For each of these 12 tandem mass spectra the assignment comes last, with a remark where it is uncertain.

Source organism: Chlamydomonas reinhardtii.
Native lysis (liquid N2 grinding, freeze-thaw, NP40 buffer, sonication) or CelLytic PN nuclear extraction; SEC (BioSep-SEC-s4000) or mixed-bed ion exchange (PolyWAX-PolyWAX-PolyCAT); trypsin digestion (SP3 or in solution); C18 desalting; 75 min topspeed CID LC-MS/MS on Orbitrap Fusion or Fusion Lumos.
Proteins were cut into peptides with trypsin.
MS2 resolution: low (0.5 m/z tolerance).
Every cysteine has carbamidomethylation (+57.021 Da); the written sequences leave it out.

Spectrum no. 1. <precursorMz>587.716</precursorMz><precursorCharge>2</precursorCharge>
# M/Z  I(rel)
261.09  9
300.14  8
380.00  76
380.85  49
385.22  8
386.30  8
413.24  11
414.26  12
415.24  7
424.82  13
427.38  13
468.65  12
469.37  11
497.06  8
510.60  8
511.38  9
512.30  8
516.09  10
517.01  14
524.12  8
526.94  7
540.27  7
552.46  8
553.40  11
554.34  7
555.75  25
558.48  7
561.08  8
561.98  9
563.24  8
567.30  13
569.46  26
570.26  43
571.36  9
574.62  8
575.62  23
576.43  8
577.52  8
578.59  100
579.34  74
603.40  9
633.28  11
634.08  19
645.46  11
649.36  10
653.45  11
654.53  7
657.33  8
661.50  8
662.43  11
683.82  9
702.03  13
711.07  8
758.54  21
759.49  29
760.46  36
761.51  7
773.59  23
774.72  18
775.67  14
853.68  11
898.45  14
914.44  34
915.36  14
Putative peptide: MEGGM(ox)EDMMK
Posterior probability: 50%
Alternative assignments: MEGGMEDMM(ox)K, probability 15%; MEGGMEDM(ox)MK, probability 15%
The doubt is over which residue is modified.
Assigned peaks for the first candidate: 524.12 y4, 653.45 y5, 914.44 y8, 261.09 b2, 300.14 b3-H2O, 633.28 b6-H2O, 578.59 prec-H2O++, 915.36 y8 isotope

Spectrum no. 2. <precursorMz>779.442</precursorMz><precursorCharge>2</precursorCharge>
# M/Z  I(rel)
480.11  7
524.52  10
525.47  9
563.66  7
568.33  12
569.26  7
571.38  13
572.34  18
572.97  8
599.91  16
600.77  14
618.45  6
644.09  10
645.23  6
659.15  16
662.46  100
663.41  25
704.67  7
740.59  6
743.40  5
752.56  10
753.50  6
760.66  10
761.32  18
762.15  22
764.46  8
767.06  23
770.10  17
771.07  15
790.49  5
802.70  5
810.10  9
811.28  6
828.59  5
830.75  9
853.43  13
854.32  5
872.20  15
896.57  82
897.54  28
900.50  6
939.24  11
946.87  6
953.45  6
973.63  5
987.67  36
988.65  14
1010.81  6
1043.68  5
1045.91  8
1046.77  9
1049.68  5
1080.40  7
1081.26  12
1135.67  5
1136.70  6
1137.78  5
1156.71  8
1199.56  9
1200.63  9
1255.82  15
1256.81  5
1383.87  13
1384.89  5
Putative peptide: SVVERPLDFLVQR
Posterior probability: 99%
PTMs: none | Formula: C70H116N20O20 | Backbone bonds with an ion: 7 of 12
Assigned peaks: 662.46 y5, 987.67 y8, 572.34 y9++, 571.38 b5, 896.57 b8, 1043.68 b9, 1156.71 b10, 1255.82 b11, 1383.87 b12, 764.46 b7-NH3, 663.41 y5 isotope, 897.54 b8 isotope, 988.65 y8 isotope, 1256.81 b11 isotope, 1384.89 b12 isotope

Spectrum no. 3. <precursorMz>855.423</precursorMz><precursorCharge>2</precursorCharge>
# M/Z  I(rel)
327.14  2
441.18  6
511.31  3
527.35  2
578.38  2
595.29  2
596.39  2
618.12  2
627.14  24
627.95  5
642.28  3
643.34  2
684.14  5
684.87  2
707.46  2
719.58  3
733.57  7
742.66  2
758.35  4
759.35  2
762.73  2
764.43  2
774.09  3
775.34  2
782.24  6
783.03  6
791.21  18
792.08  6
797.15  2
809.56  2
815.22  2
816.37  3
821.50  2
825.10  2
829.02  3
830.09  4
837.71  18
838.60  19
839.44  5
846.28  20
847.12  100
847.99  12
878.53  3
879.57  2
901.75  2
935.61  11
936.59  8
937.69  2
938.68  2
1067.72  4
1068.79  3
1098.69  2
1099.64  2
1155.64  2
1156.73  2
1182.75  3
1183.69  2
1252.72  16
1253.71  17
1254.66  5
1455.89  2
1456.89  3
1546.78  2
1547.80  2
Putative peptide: QGSANPGYGGGGPVNLHK
Posterior probability: 99%
PTMs: none | Formula: C73H112N24O24 | Backbone bonds with an ion: 10 of 17
Assigned peaks: 511.31 y4, 707.46 y6, 764.43 y7, 821.50 y8, 878.53 y9, 935.61 y10, 1098.69 y11, 1252.72 y13, 627.14 y13++, 719.58 y15++, 791.21 y17++, 327.14 b4-NH3, 441.18 b5-NH3, 595.29 b7-NH3, 758.35 b8-NH3, 815.22 b9-NH3, 1546.78 b17-NH3, 527.35 a6, 846.28 prec-H2O++, 759.35 b8-NH3 isotope, 879.57 y9 isotope, 936.59 y10 isotope, 1099.64 y11 isotope, 1547.80 b17-NH3 isotope

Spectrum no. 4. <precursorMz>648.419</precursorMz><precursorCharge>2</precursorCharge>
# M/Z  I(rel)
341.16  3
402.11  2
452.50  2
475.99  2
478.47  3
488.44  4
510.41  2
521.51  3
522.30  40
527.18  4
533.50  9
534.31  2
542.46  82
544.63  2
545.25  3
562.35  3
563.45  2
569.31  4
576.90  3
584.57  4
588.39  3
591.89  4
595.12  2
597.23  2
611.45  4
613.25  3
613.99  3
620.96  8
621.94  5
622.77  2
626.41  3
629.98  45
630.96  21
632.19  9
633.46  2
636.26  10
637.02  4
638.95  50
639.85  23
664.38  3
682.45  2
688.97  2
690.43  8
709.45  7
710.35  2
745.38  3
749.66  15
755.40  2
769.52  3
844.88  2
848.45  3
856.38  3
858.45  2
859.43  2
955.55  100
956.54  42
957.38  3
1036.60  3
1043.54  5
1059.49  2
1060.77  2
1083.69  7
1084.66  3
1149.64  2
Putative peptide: LVKPLITEAALK
Posterior probability: 99%
PTMs: none | Formula: C61H110N14O16 | Backbone bonds with an ion: 8 of 11
Assigned peaks: 745.38 y7, 858.45 y8, 955.55 y9, 1083.69 y10, 542.46 y10++, 591.89 y11++, 341.16 b3, 664.38 b6, 1036.60 b10, 1149.64 b11, 533.50 b5-H2O or y10-H2O++, 638.95 prec-H2O++, 956.54 y9 isotope, 1084.66 y10 isotope

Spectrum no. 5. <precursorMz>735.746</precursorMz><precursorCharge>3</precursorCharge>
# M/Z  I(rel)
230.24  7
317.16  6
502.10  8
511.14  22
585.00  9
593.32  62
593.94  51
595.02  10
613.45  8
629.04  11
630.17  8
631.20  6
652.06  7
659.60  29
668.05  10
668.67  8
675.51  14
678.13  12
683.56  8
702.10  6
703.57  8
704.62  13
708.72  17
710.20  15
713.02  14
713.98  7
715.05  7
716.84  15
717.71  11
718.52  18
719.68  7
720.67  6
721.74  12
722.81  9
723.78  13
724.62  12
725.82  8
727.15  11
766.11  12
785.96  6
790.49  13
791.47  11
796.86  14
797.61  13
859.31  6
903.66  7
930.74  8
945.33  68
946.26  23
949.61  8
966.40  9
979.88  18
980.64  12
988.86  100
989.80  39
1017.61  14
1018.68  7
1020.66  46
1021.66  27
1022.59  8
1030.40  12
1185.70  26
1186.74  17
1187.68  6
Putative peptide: TKSPAKPAPAAPANLDTEVAKK
Posterior probability: 99%
PTMs: none | Formula: C97H165N27O31 | Backbone bonds with an ion: 14 of 21
Assigned peaks: 675.51 y6, 790.49 y7, 903.66 y8, 1017.61 y9, 1185.70 y11, 593.32 y11++, 629.04 y12++, 713.02 y14++, 796.86 y16++, 945.33 y19++, 988.86 y20++, 659.60 y20+++, 702.10 y21+++, 230.24 b2, 317.16 b3, 613.45 b6, 949.61 b10, 1020.66 b11, 652.06 b14++, 708.72 b15++, 766.11 b16++, 930.74 b19++, 966.40 b20++, 1030.40 b21++, 511.14 b11++ or b16+++, 1018.68 y9 isotope, 1021.66 b11 isotope, 1186.74 y11 isotope

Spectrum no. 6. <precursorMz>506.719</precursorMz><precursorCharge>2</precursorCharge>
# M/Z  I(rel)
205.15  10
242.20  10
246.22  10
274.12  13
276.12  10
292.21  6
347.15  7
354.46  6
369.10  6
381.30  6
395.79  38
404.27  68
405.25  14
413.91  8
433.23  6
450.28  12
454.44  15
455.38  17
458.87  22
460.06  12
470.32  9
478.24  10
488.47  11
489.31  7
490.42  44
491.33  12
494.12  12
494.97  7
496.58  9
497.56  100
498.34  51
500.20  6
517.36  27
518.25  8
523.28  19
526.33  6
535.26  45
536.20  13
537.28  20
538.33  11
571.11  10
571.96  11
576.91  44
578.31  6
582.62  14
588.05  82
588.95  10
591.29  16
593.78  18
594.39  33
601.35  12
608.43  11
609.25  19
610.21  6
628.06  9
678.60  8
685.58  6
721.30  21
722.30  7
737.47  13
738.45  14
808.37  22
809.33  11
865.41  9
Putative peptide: FGSWMGGDR
Posterior probability: 99%
PTMs: none | Formula: C44H61N13O13S | Backbone bonds with an ion: 6 of 8
Assigned peaks: 347.15 y3, 404.27 y4, 535.26 y5, 721.30 y6, 808.37 y7, 865.41 y8, 433.23 y8++, 205.15 b2, 292.21 b3, 478.24 b4, 609.25 b5, 274.12 b3-H2O, 591.29 b5-H2O, 450.28 a4, 497.56 prec-H2O++, 405.25 y4 isotope, 536.20 y5 isotope, 610.21 b5 isotope, 722.30 y6 isotope, 809.33 y7 isotope

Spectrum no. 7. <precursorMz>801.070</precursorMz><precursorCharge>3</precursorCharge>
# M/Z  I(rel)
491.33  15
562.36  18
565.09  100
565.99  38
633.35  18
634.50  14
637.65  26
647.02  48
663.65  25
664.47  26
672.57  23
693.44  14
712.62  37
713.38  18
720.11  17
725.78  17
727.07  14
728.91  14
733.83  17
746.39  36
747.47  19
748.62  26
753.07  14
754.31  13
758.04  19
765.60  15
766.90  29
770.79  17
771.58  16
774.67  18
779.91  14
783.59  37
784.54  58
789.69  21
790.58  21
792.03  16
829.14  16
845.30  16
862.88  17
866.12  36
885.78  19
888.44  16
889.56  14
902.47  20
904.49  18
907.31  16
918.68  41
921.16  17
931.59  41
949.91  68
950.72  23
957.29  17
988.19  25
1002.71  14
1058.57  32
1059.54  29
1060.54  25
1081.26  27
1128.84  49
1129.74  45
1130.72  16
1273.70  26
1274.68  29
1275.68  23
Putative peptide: AGGPVDM(ox)MLGIGGTPEGVIAACALK
Posterior probability: 50%
Alternative assignments: AGGPVDMM(ox)LGIGGTPEGVIAACALK, probability 40%
The doubt is over which residue is modified.
Assigned peaks for the first candidate: 491.33 y4, 562.36 y5, 633.35 y6, 746.39 y7, 902.47 y9, 1128.84 y11, 565.09 y11++, 672.57 y14++, 728.91 y15++, 888.44 b9, 1058.57 b11, 1273.70 b14, 637.65 b14++, 747.47 y7 isotope

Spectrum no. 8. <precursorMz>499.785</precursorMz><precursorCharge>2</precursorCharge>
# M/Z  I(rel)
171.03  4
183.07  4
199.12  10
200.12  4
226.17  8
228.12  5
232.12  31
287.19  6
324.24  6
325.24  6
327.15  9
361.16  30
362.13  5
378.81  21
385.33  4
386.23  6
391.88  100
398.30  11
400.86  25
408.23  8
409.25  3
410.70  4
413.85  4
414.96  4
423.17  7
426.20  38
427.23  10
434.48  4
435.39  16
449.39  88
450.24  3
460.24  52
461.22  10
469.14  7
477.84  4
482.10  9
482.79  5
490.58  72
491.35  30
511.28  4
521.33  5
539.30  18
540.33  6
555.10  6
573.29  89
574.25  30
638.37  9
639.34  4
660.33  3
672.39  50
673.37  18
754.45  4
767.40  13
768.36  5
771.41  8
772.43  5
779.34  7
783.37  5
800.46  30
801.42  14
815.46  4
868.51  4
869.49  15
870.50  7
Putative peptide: TPQVIVEGR
Posterior probability: 99%
PTMs: none | Formula: C43H75N13O14 | Backbone bonds with an ion: 7 of 8
Assigned peaks: 232.12 y2, 361.16 y3, 460.24 y4, 573.29 y5, 287.19 y5++, 672.39 y6, 800.46 y7, 400.86 y7++, 449.39 y8++, 199.12 b2, 327.15 b3, 426.20 b4, 539.30 b5, 638.37 b6, 767.40 b7, 783.37 y7-NH3, 391.88 y7-H2O++, 408.23 b4-H2O, 521.33 b5-H2O, 171.03 a2, 511.28 a5, 490.58 prec-H2O++, 362.13 y3 isotope, 427.23 b4 isotope, 461.22 y4 isotope, 540.33 b5 isotope, 574.25 y5 isotope, 639.34 b6 isotope, 673.37 y6 isotope, 768.36 b7 isotope, 801.42 y7 isotope

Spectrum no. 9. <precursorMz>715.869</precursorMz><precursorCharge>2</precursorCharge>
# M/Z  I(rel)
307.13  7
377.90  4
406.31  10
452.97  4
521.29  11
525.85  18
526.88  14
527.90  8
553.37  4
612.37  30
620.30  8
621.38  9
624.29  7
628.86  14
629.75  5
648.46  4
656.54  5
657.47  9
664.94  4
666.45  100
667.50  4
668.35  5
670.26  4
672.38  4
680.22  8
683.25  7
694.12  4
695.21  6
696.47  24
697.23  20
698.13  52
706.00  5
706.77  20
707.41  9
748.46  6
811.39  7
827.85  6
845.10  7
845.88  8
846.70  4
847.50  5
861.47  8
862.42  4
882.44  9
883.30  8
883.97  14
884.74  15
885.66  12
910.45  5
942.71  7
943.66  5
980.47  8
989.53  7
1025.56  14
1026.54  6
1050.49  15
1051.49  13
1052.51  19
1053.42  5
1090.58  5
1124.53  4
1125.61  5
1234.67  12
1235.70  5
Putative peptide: VPGSTQLQVDVCK
Posterior probability: 99%
PTMs: only the fixed ones | Formula: C60H103N17O21S | Backbone bonds with an ion: 10 of 12
Assigned peaks: 307.13 y2, 406.31 y3, 521.29 y4, 620.30 y5, 748.46 y6, 861.47 y7, 989.53 y8, 1090.58 y9, 1234.67 y11, 666.45 y12++, 811.39 b8, 910.45 b9, 1025.56 b10, 1124.53 b11, 657.47 y12-H2O++, 553.37 b6-NH3, 706.77 prec-H2O++, 862.42 y7 isotope, 1026.54 b10 isotope, 1235.70 y11 isotope

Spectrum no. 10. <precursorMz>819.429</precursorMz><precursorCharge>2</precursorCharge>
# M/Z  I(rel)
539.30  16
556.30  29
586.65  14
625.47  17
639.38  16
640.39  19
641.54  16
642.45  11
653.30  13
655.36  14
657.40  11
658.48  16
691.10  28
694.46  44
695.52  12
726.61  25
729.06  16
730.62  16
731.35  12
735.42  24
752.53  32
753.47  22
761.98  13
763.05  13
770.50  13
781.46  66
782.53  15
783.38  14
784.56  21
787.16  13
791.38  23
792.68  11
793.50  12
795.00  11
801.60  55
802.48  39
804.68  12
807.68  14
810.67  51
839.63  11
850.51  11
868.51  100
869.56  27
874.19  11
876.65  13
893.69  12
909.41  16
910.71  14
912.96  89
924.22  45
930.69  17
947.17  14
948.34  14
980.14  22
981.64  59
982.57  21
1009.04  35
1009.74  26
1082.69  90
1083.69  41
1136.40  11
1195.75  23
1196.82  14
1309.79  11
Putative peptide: DAAANLTISSPLEAHK
Posterior probability: 99%
PTMs: none | Formula: C70H116N20O25 | Backbone bonds with an ion: 10 of 15
Assigned peaks: 694.46 y6, 781.46 y7, 868.51 y8, 981.64 y9, 1082.69 y10, 1195.75 y11, 1309.79 y12, 691.10 y13++, 726.61 y14++, 761.98 y15++, 556.30 b6, 657.40 b7, 770.50 b8, 850.51 y8-H2O, 539.30 b6-NH3, 639.38 b7-H2O, 640.39 b7-NH3, 810.67 prec-H2O++, 695.52 y6 isotope, 782.53 y7 isotope, 869.56 y8 isotope, 982.57 y9 isotope, 1083.69 y10 isotope, 1196.82 y11 isotope

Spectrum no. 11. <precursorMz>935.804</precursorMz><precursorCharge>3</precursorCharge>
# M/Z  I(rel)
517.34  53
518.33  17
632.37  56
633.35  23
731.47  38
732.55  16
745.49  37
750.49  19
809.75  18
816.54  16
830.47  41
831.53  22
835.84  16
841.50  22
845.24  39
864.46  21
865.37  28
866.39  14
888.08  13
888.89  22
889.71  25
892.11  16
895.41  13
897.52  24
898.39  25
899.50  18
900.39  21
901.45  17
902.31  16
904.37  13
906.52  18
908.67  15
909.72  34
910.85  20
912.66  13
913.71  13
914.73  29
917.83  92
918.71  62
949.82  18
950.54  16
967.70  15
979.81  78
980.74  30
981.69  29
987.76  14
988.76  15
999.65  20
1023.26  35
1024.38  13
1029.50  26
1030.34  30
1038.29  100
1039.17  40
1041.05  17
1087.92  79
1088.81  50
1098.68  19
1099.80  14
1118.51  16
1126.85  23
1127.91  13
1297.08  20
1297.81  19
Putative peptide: LPASLAPDVAYFDAGEASSLVVDPSTGR
Posterior probability: 90%
PTMs: none | Formula: C124H193N31O43 | Backbone bonds with an ion: 7 of 27
Assigned peaks: 517.34 y5, 632.37 y6, 731.47 y7, 830.47 y8, 864.46 b9, 1098.68 b11, 845.24 b17++, 988.76 b20++, 1038.29 b21++, 1087.92 b22++, 979.81 b20-H2O++, 518.33 y5 isotope, 633.35 y6 isotope, 732.55 y7 isotope, 831.53 y8 isotope, 1099.80 b11 isotope

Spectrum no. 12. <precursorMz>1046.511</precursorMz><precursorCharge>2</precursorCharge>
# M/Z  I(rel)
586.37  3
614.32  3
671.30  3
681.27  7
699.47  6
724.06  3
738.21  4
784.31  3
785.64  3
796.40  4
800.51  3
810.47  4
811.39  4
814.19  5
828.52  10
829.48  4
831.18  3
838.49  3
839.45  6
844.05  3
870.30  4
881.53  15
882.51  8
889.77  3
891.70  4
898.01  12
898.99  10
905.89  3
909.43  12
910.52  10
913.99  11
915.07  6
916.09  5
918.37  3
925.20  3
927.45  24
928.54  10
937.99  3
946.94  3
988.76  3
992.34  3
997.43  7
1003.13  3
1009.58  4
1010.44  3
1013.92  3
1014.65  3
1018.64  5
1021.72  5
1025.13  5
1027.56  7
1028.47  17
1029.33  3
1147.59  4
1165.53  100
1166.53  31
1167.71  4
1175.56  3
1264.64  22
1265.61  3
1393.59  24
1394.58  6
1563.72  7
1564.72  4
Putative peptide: AELSGAGIEVPASATGGSSSSTR
Posterior probability: 99%
PTMs: none | Formula: C84H142N26O36 | Backbone bonds with an ion: 8 of 22
Assigned peaks: 738.21 y8, 839.45 y9, 997.43 y11, 1165.53 y13, 1264.64 y14, 1393.59 y15, 1563.72 y17, 586.37 b7, 699.47 b8, 828.52 b9, 927.45 b10, 1147.59 y13-H2O, 810.47 b9-H2O, 909.43 b10-H2O, 671.30 a8, 829.48 b9 isotope, 928.54 b10 isotope, 1166.53 y13 isotope, 1265.61 y14 isotope, 1394.58 y15 isotope, 1564.72 y17 isotope